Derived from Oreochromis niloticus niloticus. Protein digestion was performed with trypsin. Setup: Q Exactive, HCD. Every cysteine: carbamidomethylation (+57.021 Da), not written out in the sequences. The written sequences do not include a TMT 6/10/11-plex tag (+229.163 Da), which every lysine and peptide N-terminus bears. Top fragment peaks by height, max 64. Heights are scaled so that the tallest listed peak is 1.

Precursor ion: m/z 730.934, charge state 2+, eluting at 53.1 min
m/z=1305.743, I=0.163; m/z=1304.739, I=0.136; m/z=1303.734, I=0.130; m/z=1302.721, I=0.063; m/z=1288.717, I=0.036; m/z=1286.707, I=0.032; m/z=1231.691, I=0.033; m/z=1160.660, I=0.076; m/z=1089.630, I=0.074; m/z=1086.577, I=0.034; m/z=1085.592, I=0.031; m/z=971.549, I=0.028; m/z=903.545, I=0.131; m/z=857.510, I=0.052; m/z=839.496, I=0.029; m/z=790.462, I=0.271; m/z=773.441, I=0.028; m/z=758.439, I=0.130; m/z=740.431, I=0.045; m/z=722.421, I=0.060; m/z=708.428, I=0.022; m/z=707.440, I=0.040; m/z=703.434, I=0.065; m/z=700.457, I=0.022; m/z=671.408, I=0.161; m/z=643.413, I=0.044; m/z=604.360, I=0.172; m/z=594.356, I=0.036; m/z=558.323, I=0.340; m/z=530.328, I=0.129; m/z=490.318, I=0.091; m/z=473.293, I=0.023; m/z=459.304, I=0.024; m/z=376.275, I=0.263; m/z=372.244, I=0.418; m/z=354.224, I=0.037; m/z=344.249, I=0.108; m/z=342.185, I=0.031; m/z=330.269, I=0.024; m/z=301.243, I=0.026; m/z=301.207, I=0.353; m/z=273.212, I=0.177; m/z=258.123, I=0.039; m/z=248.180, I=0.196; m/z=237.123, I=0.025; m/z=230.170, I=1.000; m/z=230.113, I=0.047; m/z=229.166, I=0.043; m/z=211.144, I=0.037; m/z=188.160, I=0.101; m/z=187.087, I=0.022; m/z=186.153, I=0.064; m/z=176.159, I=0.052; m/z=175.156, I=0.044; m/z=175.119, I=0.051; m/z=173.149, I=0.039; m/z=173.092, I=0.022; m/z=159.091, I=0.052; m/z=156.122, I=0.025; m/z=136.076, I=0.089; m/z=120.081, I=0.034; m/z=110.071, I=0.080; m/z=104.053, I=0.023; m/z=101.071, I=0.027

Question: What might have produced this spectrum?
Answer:
  AAWISVNNK, confident, 99%

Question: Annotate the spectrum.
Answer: 159.09 = imm W | 230.17 = intact tag | 258.12 = int. AW | 273.21 = a1 | 301.21 = b1 | 344.25 = a2 | 372.24 = b2 | 376.28 = y1 | 473.29 = y2-NH3 | 490.32 = y2 | 530.33 = a3 | 558.32 = b3 | 604.36 = y3 | 643.41 = a4 | 671.41 = b4 | 703.43 = y4 | 722.42 = p-NH3(2+) | 740.43 = b5-H2O | 758.44 = b5 | 773.44 = y5-NH3 | 790.46 = y5 | 839.50 = b6-H2O | 857.51 = b6 | 903.55 = y6 | 971.55 = b7 | 1085.59 = b8 | 1089.63 = y7 | 1160.66 = y8

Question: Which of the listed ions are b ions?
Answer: b1, b2, b3, b4, b5, b6, b7 and b8.

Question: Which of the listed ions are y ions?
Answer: y1, y2, y3, y4, y5, y6, y7 and y8.

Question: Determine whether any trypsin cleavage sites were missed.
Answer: No missed cleavages.

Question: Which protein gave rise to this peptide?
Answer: Mannose-binding protein C (LOC109194373, A0A669BSH9), residues 162 to 170; number of other genes with the same peptide: 1.